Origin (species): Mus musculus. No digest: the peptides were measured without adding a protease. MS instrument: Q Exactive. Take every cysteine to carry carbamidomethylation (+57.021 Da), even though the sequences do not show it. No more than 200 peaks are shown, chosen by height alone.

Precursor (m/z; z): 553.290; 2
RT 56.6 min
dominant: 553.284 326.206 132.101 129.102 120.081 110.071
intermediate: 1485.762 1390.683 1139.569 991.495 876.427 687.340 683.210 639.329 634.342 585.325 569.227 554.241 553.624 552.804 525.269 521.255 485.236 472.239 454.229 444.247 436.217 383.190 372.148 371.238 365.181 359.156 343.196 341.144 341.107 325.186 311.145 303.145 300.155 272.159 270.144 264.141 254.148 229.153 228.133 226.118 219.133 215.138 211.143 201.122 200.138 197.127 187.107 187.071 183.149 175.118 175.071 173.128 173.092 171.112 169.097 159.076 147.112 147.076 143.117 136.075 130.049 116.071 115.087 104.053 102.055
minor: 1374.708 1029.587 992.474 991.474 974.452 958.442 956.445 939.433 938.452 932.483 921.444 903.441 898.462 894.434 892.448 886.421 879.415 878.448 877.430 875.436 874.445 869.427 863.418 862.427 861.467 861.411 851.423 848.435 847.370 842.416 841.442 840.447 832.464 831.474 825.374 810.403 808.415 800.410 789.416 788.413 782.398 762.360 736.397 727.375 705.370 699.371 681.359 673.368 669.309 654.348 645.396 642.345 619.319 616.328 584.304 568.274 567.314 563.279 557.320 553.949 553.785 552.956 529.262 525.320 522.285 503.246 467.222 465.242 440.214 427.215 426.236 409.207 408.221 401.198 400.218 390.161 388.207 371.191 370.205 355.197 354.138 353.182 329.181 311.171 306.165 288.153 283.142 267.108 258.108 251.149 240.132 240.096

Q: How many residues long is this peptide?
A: 12 residues long.

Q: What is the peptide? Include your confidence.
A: {"EGITAIGGTSSI": "almost certain, 99%"}

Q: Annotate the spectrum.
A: 132.101: y1, 201.122: y2-H2O, 219.133: y2, 454.229: b5-H2O, 102.055: a1, 472.239: b5, 187.071: b2, 383.190: b4-H2O, 444.247: a5, 585.325: b6, 634.342: y7, 228.133: internal IGG, 159.076: a2, 521.255: y6, 300.155: b3, 272.159: a3, 343.196: internal GITA, 306.165: y3, 503.246: y6-H2O, 567.314: b6-H2O, 681.359: b8-H2O, 642.345: b7, 401.198: b4, 699.371: b8, 288.153: y3-H2O, 705.370: y8, 616.328: y7-H2O, 329.181: internal IGGT, 788.413: y9-H2O, 782.398: b9-H2O, 789.416: y9-H2O iso1, 800.410: b9, 869.427: b10-H2O

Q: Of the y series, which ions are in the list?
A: y1, y2, y3, y6, y7 and y8.

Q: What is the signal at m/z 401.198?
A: Assignment for m/z 401.198: b4, i.e. the first 4 residues (EGIT), charge 1+.